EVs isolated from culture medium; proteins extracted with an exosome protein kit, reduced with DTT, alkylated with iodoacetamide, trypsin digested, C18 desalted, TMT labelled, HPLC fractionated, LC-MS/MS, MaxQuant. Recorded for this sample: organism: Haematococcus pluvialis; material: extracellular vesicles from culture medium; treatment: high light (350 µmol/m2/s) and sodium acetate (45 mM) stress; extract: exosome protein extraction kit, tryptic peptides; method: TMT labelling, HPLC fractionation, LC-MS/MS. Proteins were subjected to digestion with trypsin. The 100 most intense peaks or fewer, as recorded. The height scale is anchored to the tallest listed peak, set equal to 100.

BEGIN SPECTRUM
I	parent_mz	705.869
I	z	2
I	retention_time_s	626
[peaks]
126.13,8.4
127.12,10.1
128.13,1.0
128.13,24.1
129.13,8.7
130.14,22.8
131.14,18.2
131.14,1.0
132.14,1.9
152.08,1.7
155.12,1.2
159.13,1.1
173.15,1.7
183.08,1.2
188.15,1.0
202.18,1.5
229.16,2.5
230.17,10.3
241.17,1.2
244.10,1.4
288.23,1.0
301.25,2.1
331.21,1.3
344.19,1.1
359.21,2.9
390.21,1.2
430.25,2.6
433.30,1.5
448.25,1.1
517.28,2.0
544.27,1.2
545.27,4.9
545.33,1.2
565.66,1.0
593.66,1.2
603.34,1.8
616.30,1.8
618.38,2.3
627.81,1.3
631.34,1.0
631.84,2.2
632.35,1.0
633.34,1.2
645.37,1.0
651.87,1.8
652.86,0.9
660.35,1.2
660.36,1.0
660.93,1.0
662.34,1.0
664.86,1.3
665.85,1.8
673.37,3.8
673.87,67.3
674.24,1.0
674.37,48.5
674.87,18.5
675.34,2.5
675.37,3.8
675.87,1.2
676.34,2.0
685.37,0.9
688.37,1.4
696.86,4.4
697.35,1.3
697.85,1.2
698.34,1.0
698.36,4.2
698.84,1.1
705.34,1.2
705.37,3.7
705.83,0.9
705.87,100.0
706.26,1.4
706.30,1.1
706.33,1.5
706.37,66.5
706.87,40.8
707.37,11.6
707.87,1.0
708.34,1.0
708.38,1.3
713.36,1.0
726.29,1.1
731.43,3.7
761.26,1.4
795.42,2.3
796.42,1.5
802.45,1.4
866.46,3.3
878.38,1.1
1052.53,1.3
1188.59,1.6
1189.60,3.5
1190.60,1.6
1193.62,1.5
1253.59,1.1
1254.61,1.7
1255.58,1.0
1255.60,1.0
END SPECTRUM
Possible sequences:
- [TMT6plex]-EADASM[Oxidation]QGK[TMT6plex] - high
Modified residues: a TMT 6/10/11-plex tag on the N-terminus, oxidation on M6 and a TMT 6/10/11-plex tag on K9 | Calculated monoisotopic mass: 1409.7226 Da | Matched intensity: 63% | Order taken from the database: M6-Q7, G8-K9
Fragment assignments: y2+ +GK[TMT6plex] at 433.30, y4+ +M[Oxidation]Q at 708.38, y5+ +S at 795.42, y6+ +A at 866.46, y8+ +AD at 1052.53, b1+ +[TMT6plex]-E at 359.21, b2+ +A at 430.25, b3+ +D at 545.27, b4+ +A at 616.30, a1+ at 331.21, a3+ at 517.28, parent-CH4SO++ at 673.87, parent-H2O++ at 696.86, parent-NH3++ at 697.35, parent++ at 705.87, tag ion at 230.17, reporter at 126.13, reporter at 127.12, reporter at 128.13, reporter at 128.13, reporter at 129.13, reporter at 130.14, reporter at 131.14, reporter at 131.14, reporter 13C at 132.14, parent-CH4SO++ 13C at 674.37, parent-CH4SO++ 13C2 at 674.87, parent-CH4SO++ 13C3 at 675.37, parent-NH3++ 13C at 697.85, y5+ 13C at 796.42